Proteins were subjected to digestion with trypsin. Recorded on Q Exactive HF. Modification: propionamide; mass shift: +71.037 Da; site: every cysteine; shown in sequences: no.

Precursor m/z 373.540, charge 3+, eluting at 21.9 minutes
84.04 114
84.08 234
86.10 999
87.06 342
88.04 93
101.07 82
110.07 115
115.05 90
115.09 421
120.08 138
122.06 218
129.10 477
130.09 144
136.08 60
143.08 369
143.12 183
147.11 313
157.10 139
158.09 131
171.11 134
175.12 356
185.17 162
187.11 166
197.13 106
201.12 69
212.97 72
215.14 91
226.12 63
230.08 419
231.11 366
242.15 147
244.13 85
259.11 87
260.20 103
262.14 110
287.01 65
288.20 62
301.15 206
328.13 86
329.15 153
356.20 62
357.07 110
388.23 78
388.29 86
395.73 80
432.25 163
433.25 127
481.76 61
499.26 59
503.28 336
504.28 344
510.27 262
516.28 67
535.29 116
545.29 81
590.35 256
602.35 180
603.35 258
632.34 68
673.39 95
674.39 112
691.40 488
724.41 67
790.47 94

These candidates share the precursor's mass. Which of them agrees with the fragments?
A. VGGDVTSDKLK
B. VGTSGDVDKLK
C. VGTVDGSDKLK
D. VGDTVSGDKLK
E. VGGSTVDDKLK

Choice A (VGGDVTSDKLK). Matched ions (b and y): 11 for A, 6 for B, 7 for C, 6 for D and 7 for E.

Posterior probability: 0.99
Fragment assignments: 84.08 [immonium K-NH3], 86.10 [immonium L/I], 88.04 [immonium D], 129.10 [a2], 130.09 [y1-NH3], 147.11 [y1], 157.10 [b2], 230.08 [internal GGD], 260.20 [y2], 301.15 [a4], 329.15 [b4], 388.29 [y3], 395.73 [y7²⁺], 481.76 [y9²⁺], 510.27 [y10²⁺], 590.35 [y5], 673.39 [y6-H2O], 691.40 [y6], 790.47 [y7]